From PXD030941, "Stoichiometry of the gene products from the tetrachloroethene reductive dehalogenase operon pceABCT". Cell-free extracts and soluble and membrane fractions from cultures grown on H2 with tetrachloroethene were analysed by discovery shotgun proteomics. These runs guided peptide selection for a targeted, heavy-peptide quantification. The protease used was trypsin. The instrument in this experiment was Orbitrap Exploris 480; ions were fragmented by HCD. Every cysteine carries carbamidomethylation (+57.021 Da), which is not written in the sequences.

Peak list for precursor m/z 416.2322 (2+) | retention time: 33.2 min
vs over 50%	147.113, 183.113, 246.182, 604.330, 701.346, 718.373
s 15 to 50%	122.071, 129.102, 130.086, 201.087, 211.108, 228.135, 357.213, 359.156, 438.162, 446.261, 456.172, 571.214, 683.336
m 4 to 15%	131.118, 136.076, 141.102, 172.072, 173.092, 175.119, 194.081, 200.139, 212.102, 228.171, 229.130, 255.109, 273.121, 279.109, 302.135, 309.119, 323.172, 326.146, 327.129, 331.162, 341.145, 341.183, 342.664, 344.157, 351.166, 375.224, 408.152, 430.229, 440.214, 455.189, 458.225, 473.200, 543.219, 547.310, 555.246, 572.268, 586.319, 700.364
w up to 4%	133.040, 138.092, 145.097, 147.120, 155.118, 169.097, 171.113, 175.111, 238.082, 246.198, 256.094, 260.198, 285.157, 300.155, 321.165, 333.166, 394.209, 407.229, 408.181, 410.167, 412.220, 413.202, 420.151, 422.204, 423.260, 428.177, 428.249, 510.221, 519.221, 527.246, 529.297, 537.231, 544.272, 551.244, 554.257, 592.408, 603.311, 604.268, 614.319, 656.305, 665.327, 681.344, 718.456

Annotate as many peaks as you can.
ion	m/z
y1-H2O+	129.102
y1-NH3+	130.086
int(TA-CO)	145.097
y1+	147.113
int(NG)	172.072
int(TA)	173.092
a2+	200.139
int(AE)	201.087
b2-NH3+	211.108
b2+	228.135
y2-H2O+	228.171
y2+	246.182
int(NGT-H2O)	255.109
int(NGT)	273.121
b3+	285.157
int(AEV)	300.155
int(TAE)	302.135
int(NGTA)	344.157
y3-H2O+	357.213
int(GTAE)	359.156
y3+	375.224
prec-H2O++	407.229
y4-H2O+	428.249
b5-NH3+	440.214
y4+	446.261
y5-H2O+	529.297
y5+	547.310
y6-H2O+	586.319
y6+	604.330
y7-H2O+	700.364
y7-NH3+	701.346
y7+	718.373

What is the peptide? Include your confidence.
LNGTAEVK (0.99)

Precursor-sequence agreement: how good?
By calculation the m/z is 416.2322, which means an error of +0.1 ppm.